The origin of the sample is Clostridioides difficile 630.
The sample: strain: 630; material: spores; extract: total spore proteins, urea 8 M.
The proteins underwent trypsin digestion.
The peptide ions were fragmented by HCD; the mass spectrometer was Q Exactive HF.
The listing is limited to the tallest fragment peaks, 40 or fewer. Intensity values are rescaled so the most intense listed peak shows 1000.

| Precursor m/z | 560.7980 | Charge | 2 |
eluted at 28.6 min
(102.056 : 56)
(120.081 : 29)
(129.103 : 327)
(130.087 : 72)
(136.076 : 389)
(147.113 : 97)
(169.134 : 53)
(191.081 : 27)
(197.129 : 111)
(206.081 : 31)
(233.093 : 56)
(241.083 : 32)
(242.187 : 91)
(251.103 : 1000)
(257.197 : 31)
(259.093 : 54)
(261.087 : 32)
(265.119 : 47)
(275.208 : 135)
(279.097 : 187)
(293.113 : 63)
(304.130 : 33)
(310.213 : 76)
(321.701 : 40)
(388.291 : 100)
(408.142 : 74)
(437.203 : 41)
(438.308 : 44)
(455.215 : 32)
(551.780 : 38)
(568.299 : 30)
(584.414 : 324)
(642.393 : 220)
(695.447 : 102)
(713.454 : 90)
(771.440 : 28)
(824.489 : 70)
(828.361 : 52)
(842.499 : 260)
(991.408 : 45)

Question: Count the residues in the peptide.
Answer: Residues: 9.

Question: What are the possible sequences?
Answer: DYEEPVIKK - 0.99

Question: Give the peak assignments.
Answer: 102.06 imm(E) | 129.10 y1-H2O | 130.09 y1-NH3 | 136.08 imm(Y) | 147.11 y1 | 169.13 int PV-CO | 197.13 int PV | 241.08 int EE-H2O | 242.19 int IK | 251.10 a2 | 257.20 y2-H2O | 259.09 int EE | 261.09 b2-H2O | 265.12 int YE-CO | 275.21 y2 | 279.10 b2 | 293.11 int YE | 310.21 int PVI | 388.29 y3 | 408.14 b3 | 438.31 int PVIK | 455.22 int EEPV | 584.41 y5 | 695.45 y6-H2O | 713.45 y6 | 824.49 y7-H2O | 842.50 y7